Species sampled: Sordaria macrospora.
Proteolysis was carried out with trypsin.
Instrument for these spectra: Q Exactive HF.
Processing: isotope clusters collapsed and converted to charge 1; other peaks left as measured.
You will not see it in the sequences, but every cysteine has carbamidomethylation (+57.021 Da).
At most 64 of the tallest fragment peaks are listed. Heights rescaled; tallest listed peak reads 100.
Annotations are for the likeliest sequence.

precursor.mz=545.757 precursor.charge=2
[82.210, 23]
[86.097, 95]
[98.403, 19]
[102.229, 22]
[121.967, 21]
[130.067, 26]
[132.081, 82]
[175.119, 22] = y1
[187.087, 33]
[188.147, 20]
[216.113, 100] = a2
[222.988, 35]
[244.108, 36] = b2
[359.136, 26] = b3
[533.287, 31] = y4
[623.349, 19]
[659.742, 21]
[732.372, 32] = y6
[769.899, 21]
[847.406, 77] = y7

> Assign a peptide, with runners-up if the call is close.
GWDAQVVCR 0.99

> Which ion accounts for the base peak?
What appears at m/z 216.113 is a2, namely the first 2 residues (GW), charge 1+, minus CO.

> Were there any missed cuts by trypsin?
None present.

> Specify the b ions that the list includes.
b2 and b3.